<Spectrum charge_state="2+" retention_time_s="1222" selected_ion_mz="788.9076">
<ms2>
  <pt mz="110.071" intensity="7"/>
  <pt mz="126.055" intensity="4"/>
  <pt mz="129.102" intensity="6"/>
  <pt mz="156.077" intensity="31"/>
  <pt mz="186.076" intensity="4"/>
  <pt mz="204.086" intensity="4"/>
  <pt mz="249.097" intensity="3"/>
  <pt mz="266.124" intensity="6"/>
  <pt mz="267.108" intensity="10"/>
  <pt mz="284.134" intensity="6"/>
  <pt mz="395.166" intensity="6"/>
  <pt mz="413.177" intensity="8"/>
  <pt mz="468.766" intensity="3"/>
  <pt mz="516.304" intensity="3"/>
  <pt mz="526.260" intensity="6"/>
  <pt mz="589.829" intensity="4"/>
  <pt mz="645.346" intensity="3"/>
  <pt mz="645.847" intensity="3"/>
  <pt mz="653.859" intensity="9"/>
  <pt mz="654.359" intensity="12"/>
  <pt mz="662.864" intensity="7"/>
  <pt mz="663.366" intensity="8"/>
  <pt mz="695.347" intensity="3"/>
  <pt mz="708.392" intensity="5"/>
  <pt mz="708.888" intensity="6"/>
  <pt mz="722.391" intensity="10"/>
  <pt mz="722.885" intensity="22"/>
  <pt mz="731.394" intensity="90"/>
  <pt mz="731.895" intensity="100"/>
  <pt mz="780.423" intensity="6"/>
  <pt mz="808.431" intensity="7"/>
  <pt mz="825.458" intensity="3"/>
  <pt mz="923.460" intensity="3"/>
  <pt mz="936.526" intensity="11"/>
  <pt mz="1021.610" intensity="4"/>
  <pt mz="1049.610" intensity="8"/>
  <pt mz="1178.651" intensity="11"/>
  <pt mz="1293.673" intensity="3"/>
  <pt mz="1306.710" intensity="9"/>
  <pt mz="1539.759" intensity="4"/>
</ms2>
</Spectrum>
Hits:
#1 DPPRETNIKIEQH	very high, 99%
PTMs: none
Calculated monoisotopic mass: 1575.8005 Da
Precursor error: +0.1 ppm
Neutral mass: 1575.801 Da
Peak labels:
H immonium	110.071
y1	156.077
y2-H2O	266.124
y2-NH3	267.108
y2	284.134
y3-H2O	395.166
y3	413.177
y4	526.260
y5	654.359
int. PPRETN	695.347
y12-H2O²⁺	722.391
y12-NH3²⁺	722.885
y12²⁺	731.394
y12²⁺+i	731.895
b8	923.460
b11	1293.673

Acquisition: The sample derives from Diaphorina citri. The analysis was done without digesting the sample with a protease. Note that the instrument was Orbitrap Fusion Lumos.